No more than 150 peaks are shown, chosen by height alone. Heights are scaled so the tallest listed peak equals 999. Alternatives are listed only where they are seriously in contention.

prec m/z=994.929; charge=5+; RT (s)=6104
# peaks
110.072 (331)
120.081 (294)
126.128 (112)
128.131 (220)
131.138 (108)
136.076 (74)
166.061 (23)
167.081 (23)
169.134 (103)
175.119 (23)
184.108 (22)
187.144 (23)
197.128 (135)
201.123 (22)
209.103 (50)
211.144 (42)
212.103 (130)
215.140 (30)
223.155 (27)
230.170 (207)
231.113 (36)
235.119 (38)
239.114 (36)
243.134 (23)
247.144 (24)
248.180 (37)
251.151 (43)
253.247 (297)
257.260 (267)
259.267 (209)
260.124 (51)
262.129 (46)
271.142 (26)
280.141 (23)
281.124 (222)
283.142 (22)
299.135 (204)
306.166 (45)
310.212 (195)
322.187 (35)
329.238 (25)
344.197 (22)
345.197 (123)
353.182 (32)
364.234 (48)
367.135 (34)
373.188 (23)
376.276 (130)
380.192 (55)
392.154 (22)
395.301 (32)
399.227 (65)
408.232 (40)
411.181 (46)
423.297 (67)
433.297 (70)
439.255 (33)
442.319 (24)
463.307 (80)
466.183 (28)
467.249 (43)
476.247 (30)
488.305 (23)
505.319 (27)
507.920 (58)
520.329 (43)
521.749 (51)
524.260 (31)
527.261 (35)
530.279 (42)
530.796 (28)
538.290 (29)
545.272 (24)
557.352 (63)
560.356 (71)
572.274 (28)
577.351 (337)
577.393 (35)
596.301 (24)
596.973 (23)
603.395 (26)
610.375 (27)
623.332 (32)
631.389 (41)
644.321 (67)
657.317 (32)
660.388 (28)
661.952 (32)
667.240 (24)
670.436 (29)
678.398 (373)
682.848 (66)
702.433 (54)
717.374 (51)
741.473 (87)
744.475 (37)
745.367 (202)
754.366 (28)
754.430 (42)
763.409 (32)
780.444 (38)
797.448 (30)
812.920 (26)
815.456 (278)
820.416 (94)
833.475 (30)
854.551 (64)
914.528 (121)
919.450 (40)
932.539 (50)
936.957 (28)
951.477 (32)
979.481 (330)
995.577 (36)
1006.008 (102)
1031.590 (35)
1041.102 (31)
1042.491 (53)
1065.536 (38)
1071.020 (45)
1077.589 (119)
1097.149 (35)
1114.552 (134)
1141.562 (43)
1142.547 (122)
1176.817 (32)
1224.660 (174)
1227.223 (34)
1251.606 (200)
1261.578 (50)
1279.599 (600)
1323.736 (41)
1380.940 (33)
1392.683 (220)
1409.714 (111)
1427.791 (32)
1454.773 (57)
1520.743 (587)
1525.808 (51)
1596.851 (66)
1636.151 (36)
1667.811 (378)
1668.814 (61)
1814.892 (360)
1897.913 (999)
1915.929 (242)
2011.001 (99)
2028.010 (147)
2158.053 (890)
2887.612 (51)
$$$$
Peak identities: y(1) (376.276), y(2) (433.297), y(3) (520.329), y(4) (577.351), y(5) (678.398), y(6) (815.456), y(6)^2 (408.232), y(7) (914.528), y(8) (1077.589), y(9) (1224.660), y(10) (1323.736), y(11) (1454.773), y(12) (1525.808), y(12)^2 (763.409), y(13) (1596.851), b(1) (345.197), b(3) (530.279), b(4) (644.321), b(5) (745.367), b(7) (979.481), b(8) (1142.547), b(9) (1279.599), b(10) (1392.683), b(11) (1520.743), b(12) (1667.811), b(13) (1814.892), b(14) (1915.929), b(16) (2158.053), y(5)-H2O (660.388), y(6)-H2O (797.448), y(6)-H2O^2 (399.227), b(9)-H2O (1261.578), b(14)-H2O (1897.913), b(15)-H2O (2011.001), b(15)-H2O^2 (1006.008), b(16)-NH3^2 (1071.020), a(5) (717.374), a(8) (1114.552), a(9) (1251.606), internal-PV-CO (169.134), internal-PN-CO (184.108), internal-TL-CO (187.144), internal-PV (197.128), internal-HA (209.103), internal-LP (211.144), internal-PN (212.103), internal-TL (215.140), internal-HL-CO (223.155), internal-PH (235.119), internal-HT (239.114), internal-LE (243.134), internal-VF (247.144), internal-HL (251.151), internal-HAA (280.141), internal-PNS-H2O (281.124), internal-PNS (299.135), internal-LPV (310.212), internal-LHA (322.187), internal-LLH (364.234), internal-AAMV (373.188), internal-HAAM (411.181), internal-LPVL (423.297), internal-PNSVF (545.272), internal-PVLLH (560.356), internal-PVLLHA (631.389), immonium H (110.072), immonium F (120.081), immonium Y (136.076), tag ion (230.170), reporter ion (126.128), reporter ion (128.131), reporter ion (131.138), b(12)+i (1668.814)
Assignment: (tmt)-DGQNTPHYHLQFFTLEPNSVFLPVLLHAAMVFYVHTGSGK(tmt) (prob. 0.99)
Matched intensity: 75%; Bond coverage: 26 of 39; Taxon: Pisum sativum; Precursor neutral mass: 4969.609 Da

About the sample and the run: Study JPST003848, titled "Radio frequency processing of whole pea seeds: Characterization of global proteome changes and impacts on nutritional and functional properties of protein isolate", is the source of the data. The biological material was derived from Lathyrus oleraceus subsp. oleraceus. Yellow pea seeds were treated with radio frequency processing and the protein isolate was analysed by TMT-labelled global proteomics. Runs are fractions of two TMT plexes; the mixed conditions are labelled within each run. Experimental condition: material: seed protein isolate. The digest was prepared with trypsin. The mass spectrometer used for acquisition was Q Exactive.